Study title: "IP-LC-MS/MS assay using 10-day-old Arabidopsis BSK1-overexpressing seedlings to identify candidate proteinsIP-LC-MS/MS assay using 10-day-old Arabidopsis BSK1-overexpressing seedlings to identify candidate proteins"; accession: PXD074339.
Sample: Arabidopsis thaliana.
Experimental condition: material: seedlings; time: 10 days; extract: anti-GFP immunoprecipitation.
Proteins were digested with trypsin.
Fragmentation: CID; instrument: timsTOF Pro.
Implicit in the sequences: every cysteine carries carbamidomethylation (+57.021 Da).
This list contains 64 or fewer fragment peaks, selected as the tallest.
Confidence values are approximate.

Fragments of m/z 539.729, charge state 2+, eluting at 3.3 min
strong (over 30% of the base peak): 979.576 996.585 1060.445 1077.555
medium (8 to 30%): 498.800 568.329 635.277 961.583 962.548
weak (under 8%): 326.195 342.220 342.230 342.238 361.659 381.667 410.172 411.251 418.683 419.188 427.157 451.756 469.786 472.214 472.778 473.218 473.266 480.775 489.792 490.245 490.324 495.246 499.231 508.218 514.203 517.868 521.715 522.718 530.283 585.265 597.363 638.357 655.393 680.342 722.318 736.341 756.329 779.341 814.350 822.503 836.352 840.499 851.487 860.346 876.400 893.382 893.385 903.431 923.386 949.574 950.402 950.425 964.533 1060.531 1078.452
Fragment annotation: y(5)^2 = 361.659 | y(7)-17^2 = 410.172 | y(7)^2 = 418.683 | b(6)-17 = 427.157 | y(3) = 472.214 | y(4) = 635.277 | y(5) = 722.318 | y(6) = 779.341 | y(7) = 836.352 | y(8) = 893.382 | b(9) = 923.386 | y(9) = 950.402
Suggested sequence: QGGGGSYCRH (confidence 90%)
Modifications: only the fixed ones
Calculated mass: 1077.4410 Da
Share of listed intensity explained: 8%
Bond coverage: 8 of 9
Observed mass: 1077.443 Da
Peptide ends: one end was not made by the enzyme